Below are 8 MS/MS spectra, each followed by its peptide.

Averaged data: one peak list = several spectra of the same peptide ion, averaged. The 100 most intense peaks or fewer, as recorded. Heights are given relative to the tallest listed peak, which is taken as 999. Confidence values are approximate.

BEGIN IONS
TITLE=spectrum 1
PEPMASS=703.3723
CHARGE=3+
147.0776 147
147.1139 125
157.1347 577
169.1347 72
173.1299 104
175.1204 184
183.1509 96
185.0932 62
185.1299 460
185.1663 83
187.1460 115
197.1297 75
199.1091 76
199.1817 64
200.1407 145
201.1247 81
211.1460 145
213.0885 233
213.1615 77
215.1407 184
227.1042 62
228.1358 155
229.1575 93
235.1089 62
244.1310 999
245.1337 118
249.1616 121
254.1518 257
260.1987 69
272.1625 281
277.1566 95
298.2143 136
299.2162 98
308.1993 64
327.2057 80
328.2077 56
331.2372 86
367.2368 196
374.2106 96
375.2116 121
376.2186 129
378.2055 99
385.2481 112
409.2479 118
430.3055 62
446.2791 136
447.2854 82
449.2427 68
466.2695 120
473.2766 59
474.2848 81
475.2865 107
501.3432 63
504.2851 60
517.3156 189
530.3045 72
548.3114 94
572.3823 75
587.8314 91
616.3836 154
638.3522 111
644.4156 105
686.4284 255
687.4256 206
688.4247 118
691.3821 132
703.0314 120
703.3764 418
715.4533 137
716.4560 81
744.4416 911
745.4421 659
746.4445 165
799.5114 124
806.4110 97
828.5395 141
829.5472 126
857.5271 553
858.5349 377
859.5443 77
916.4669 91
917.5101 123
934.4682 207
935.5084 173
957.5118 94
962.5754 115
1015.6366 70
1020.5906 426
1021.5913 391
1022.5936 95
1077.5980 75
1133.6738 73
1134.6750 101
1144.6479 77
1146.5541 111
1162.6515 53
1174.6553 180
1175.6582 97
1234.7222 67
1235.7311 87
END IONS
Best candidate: TPPLGPQDQPDYLNAAVALK (99%)
Peaks accounted for:
147.1139: y1+
260.1987: y2+
331.2372: y3+
430.3055: y4+
501.3432: y5+
572.3823: y6+
686.4284: y7+
799.5114: y8+
962.5754: y9+
1077.5980: y10+
1174.6553: y11+
587.8314: y11++
199.1091: b2+
409.2479: b4+
466.2695: b5+
691.3821: b7+
806.4110: b8+
934.4682: b9+
1146.5541: b11+
473.2766: y9-NH3++
530.3045: y10-H2O++
916.4669: b9-H2O+
703.3764: prec+++
687.4256: y7+ 13C
688.4247: y7+ 13C2
1175.6582: y11+ 13C

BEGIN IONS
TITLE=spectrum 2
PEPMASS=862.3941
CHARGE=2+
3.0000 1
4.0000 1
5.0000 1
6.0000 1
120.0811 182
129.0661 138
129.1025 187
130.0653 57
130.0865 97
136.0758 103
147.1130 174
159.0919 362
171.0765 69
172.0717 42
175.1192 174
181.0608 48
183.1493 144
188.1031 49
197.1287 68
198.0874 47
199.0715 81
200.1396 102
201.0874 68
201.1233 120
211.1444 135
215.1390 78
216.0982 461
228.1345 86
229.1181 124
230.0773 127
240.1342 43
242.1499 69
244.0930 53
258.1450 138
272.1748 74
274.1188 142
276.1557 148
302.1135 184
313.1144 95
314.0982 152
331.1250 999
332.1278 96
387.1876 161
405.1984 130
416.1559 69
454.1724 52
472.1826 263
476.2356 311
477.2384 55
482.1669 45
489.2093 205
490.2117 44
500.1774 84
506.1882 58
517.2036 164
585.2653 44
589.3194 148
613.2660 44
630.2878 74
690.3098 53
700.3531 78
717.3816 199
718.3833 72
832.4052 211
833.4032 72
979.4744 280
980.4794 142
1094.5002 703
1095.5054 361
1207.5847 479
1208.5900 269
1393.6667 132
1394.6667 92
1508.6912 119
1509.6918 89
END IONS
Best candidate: TNDWLDFDQLAEEK (99%)
Peaks accounted for:
147.1130: y1+
276.1557: y2+
405.1984: y3+
476.2356: y4+
589.3194: y5+
717.3816: y6+
832.4052: y7+
979.4744: y8+
1094.5002: y9+
1207.5847: y10+
1393.6667: y11+
1508.6912: y12+
216.0982: b2+
331.1250: b3+
517.2036: b4+
630.2878: b5+
129.1025: y1-H2O+
130.0865: y1-NH3+
258.1450: y2-H2O+
387.1876: y3-H2O+
700.3531: y6-NH3+
198.0874: b2-H2O+
199.0715: b2-NH3+
313.1144: b3-H2O+
314.0982: b3-NH3+
500.1774: b4-NH3+
613.2660: b5-NH3+
188.1031: a2+
489.2093: a4+
201.0874: int. AE
201.1233: int. LD-CO
229.1181: int. LD
230.0773: int. ND
242.1499: int. QL
244.0930: int. DQ
274.1188: int. DW-CO
302.1135: int. DW
416.1559: int. NDW
506.1882: int. DFDQ
120.0811: immonium F
159.0919: immonium W
332.1278: b3+ 13C
477.2384: y4+ 13C
490.2117: a4+ 13C
718.3833: y6+ 13C
833.4032: y7+ 13C
980.4794: y8+ 13C
1095.5054: y9+ 13C
1208.5900: y10+ 13C
1394.6667: y11+ 13C
1509.6918: y12+ 13C

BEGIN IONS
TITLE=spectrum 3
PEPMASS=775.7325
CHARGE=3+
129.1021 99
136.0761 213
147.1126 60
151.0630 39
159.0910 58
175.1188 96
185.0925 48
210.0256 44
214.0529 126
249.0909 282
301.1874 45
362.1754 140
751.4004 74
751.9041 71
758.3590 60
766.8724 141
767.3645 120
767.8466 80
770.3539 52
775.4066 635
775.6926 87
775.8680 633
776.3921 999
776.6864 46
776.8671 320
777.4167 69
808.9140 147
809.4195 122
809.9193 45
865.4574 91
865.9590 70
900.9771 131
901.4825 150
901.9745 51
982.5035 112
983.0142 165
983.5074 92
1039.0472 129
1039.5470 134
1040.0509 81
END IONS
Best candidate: TM[Oxidation]LYAIN[Deamidated]GGVDEKLKM[Oxidation]QVGPK (90%)
Peaks accounted for:
147.1126: y1+
301.1874: y3+
751.4004: y14++
808.9140: y15++
865.4574: y16++
900.9771: y17++
982.5035: y18++
1039.0472: y19++
249.0909: b2+
362.1754: b3+
129.1021: y1-H2O+
185.0925: b2-CH4SO+
136.0761: immonium Y
751.9041: y14++ 13C
809.4195: y15++ 13C
809.9193: y15++ 13C2
865.9590: y16++ 13C
901.4825: y17++ 13C
901.9745: y17++ 13C2
983.0142: y18++ 13C
983.5074: y18++ 13C2
1039.5470: y19++ 13C
1040.0509: y19++ 13C2

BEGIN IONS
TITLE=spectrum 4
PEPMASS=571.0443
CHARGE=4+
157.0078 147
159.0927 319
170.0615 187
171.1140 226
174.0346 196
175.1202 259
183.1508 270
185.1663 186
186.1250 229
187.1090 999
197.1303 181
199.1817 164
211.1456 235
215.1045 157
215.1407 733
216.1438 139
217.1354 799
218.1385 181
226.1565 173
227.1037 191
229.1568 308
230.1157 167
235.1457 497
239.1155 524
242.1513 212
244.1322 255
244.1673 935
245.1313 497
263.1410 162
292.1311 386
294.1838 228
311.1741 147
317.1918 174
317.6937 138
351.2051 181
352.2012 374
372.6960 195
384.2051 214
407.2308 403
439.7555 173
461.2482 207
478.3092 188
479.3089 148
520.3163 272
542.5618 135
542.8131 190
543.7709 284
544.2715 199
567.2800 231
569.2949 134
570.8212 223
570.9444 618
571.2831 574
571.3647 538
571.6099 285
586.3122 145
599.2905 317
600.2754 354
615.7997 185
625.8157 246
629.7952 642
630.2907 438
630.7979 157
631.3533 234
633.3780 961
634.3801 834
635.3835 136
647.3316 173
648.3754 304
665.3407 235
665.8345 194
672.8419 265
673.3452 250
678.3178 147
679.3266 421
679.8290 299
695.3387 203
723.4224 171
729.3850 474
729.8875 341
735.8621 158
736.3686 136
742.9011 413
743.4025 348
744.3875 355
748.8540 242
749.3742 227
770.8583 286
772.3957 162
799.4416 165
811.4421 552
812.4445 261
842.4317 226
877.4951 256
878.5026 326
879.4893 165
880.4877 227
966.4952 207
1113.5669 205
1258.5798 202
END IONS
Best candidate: THLPHWWQN[Deamidated]GVIYQIYPK (99%)
Peaks accounted for:
244.1673: y2+
407.2308: y3+
520.3163: y4+
648.3754: y5+
811.4421: y6+
239.1155: b2+
352.2012: b3+
586.3122: b5+
772.3957: b6+
543.7709: b8++
1258.5798: b10+
629.7952: b10++
679.3266: b11++
226.1565: y2-H2O+
631.3533: y5-NH3+
159.0927: immonium W
544.2715: b8++ 13C
630.2907: b10++ 13C
630.7979: b10++ 13C2
679.8290: b11++ 13C
812.4445: y6+ 13C

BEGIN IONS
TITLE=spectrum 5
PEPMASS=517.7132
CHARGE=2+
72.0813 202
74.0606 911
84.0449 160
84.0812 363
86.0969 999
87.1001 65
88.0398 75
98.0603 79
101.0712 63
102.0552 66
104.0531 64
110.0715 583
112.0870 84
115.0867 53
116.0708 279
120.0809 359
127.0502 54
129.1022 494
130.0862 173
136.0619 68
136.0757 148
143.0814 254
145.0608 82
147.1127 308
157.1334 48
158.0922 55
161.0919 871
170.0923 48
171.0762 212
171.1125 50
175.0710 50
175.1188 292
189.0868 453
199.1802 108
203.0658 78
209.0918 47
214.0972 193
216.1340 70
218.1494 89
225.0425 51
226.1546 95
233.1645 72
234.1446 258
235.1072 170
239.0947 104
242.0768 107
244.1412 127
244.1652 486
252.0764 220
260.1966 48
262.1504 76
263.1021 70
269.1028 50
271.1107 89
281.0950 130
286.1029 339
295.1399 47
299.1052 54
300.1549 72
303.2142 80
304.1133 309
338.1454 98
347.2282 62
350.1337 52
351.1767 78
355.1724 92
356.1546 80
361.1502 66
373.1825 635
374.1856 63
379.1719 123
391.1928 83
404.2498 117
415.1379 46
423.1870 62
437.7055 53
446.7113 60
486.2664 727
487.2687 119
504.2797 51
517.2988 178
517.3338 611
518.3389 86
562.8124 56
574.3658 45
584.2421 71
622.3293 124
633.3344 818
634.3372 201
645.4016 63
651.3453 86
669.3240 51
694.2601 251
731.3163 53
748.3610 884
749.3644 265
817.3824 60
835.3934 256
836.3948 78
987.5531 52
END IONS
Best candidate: TSDFIES[Phospho]R (99%)
Peaks accounted for:
175.1188: y1+
584.2421: y4+
731.3163: y5+
189.0868: b2+
304.1133: b3+
158.0922: y1-NH3+
244.1412: y2-H3PO4+
373.1825: y3-H3PO4+
486.2664: y4-H3PO4+
633.3344: y5-H3PO4+
748.3610: y6-H3PO4+
835.3934: y7-H3PO4+
171.0762: b2-H2O+
286.1029: b3-H2O+
74.0606: a1+
161.0919: a2+
175.0710: int. SD-CO
203.0658: int. SD
235.1072: int. DF-CO
263.1021: int. DF
350.1337: int. SDF
84.0449: immonium E-H2O
86.0969: immonium L/I
88.0398: immonium D
102.0552: immonium E
112.0870: immonium R-NH3
120.0809: immonium F
87.1001: immonium L/I 13C
374.1856: y3-H3PO4+ 13C
487.2687: y4-H3PO4+ 13C
634.3372: y5-H3PO4+ 13C
749.3644: y6-H3PO4+ 13C
836.3948: y7-H3PO4+ 13C

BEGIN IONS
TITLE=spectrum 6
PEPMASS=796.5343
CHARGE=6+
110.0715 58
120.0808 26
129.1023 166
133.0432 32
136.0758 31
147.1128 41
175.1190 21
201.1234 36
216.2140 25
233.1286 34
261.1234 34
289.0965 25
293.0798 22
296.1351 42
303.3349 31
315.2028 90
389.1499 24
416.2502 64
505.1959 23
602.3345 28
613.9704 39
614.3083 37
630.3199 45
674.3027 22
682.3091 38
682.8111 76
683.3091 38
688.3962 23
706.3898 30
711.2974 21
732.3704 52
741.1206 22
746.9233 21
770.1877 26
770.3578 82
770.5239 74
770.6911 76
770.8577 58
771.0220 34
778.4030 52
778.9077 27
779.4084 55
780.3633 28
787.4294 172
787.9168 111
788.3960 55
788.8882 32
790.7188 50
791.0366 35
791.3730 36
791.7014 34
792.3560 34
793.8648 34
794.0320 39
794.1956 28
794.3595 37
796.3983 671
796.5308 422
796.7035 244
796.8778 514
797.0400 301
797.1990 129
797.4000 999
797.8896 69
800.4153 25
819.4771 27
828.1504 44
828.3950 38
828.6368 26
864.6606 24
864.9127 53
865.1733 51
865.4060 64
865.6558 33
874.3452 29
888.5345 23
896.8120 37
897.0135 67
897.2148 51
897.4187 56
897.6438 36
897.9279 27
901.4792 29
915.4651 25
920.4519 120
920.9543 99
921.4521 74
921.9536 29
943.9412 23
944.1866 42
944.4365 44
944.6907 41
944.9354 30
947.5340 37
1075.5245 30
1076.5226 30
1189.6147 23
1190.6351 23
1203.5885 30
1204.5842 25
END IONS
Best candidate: TGHWDNYKDAMFTTSSENREYC[Carbamidomethyl]IKPMNC[Carbamidomethyl]PGHVQIFNQGLK (90%)
Peaks accounted for:
147.1128: y1+
706.3898: y6+
819.4771: y7+
947.5340: y8+
920.4519: y16++
613.9704: y16+++
770.1877: y38^6
296.1351: b3+
711.2974: b6+
874.3452: b7+
129.1023: y1-H2O+
796.5308: prec^6
110.0715: immonium H
120.0808: immonium F
133.0432: immonium C(cam)
136.0758: immonium Y
614.3083: y16+++ 13C
770.3578: y38^6 13C
770.5239: y38^6 13C2
770.6911: y38^6 13C3
796.7035: prec^6 13C
796.8778: prec^6 13C2
797.0400: prec^6 13C3
920.9543: y16++ 13C
921.4521: y16++ 13C2
921.9536: y16++ 13C3

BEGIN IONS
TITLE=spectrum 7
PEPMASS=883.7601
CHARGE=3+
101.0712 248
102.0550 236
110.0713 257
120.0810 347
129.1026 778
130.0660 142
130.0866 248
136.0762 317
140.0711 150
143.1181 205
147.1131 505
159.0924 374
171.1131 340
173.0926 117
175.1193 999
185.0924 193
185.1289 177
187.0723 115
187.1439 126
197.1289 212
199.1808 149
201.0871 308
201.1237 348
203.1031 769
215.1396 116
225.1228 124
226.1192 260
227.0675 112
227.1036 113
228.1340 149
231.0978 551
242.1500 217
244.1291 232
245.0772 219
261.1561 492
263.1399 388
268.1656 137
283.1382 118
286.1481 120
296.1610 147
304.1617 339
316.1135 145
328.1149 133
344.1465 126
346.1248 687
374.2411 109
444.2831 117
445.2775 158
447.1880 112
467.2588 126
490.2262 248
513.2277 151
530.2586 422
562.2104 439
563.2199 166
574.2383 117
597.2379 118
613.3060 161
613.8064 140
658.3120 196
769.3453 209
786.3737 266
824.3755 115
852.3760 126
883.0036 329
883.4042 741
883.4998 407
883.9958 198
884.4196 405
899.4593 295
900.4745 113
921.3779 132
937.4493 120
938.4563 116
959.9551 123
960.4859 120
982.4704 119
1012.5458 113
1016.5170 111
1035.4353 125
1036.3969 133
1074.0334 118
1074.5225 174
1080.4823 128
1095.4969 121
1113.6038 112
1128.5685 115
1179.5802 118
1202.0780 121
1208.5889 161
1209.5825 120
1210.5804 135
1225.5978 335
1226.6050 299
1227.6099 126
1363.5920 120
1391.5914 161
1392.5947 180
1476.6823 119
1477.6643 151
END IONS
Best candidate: TEDIDLINVINEETLLQQPEER + a potassium ion in place of a proton (+37.956 Da) (site open) (99%)
Peaks accounted for:
175.1193: y1+
304.1617: y2+
530.2586: y4+
658.3120: y5+
786.3737: y6+
899.4593: y7+
1012.5458: y8+
1113.6038: y9+
231.0978: b2+
346.1248: b3+
574.2383: b5+
286.1481: y2-H2O+
513.2277: y4-NH3+
769.3453: y6-NH3+
1392.5947: y11-NH3+
328.1149: b3-H2O+
203.1031: a2+
344.1465: int. DID
467.2588: int. LQQP
101.0712: immonium Q
102.0550: immonium E
900.4745: y7+ 13C

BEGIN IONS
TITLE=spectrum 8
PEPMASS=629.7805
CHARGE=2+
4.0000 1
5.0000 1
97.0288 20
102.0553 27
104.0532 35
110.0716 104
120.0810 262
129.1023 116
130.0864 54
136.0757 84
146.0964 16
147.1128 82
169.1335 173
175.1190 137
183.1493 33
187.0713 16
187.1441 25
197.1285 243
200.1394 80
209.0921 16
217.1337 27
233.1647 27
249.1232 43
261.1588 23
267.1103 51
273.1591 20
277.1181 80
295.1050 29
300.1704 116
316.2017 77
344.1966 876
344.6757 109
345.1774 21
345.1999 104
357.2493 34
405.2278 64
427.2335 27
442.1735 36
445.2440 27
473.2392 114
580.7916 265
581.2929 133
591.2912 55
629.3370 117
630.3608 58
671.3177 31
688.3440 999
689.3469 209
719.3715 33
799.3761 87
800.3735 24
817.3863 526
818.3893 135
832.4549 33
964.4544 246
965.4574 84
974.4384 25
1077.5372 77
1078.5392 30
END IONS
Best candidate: T[Phospho]LFEPGEMVR (99%)
Peaks accounted for:
175.1190: y1+
405.2278: y3+
591.2912: y5+
688.3440: y6+
344.6757: y6++
817.3863: y7+
964.4544: y8+
1077.5372: y9+
295.1050: b2+
442.1735: b3+
671.3177: y6-NH3+
799.3761: y7-H2O+
197.1285: b2-H3PO4+
344.1966: b3-H3PO4+
473.2392: b4-H3PO4+
267.1103: a2+
580.7916: prec-H3PO4++
187.0713: int. GE
233.1647: int. LF-CO
249.1232: int. FE-CO
261.1588: int. LF
277.1181: int. FE
102.0553: immonium E
104.0532: immonium M
120.0810: immonium F
345.1774: y6++ 13C
345.1999: b3-H3PO4+ 13C
581.2929: prec-H3PO4++ 13C
689.3469: y6+ 13C
800.3735: y7-H2O+ 13C
818.3893: y7+ 13C
965.4574: y8+ 13C
1078.5392: y9+ 13C

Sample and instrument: The analysed material came from Escherichia coli. Fragmented using HCD.